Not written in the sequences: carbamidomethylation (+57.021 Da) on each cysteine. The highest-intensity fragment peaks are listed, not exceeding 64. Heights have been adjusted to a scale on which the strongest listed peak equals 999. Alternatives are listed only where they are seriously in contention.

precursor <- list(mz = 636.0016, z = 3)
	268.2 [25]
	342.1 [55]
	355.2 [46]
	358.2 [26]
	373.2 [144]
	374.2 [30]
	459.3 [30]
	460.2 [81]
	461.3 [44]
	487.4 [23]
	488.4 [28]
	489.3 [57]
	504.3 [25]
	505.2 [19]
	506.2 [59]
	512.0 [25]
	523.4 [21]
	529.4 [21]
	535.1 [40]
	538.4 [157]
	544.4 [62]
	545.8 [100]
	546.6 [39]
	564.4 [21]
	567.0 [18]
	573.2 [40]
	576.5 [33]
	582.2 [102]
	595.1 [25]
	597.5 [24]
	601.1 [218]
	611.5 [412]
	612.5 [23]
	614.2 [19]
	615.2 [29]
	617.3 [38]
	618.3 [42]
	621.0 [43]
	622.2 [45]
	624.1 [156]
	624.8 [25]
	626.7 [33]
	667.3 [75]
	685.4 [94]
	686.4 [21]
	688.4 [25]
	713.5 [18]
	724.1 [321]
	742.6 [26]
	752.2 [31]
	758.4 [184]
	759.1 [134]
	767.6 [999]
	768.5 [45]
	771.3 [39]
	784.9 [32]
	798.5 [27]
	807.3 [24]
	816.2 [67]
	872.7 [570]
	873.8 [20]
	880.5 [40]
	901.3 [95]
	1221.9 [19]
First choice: KLEELGVHAIMPGASPIGS 99%
Elemental formula: C84H140N22O26S | Calculated mass: 1905.0030 Da | Precursor mass error: -10.5 ppm | Backbone bonds with an ion: 8 of 18 | From protein: Thiazole synthase (thiG, O31618) | Protein's organism: Bacillus subtilis | Measured neutral mass: 1904.983 Da | Specificity: one end was not made by the enzyme | Order not fixed by the main ion series: K1-A9, P12-G13, P16-I17
Peak assignments: 355.2 is y4-H2O; 373.2 is y4; 374.2 is y4 isotope; 460.2 is y5; 489.3 is b9++; 545.8 is b10++; 582.2 is b17+++; 601.1 is b18+++; 611.5 is b11++; 667.3 is y8-H2O; 685.4 is y8; 686.4 is y8 isotope; 688.4 is b13++; 724.1 is b14++; 758.4 is b15-H2O++; 767.6 is b15++; 872.7 is b17++; 901.3 is b18++

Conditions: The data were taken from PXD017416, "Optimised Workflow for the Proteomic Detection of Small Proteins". Species of origin: Bacillus subtilis subsp. subtilis str. 168. Conditions of this sample: strain: 168 trp+; material: cells (intracellular proteins); extract: Arg-C digest; method: LTQ Orbitrap Elite, CID. Peptide fragmentation: CID. Fragment masses are of low resolution, good to about 0.5 m/z.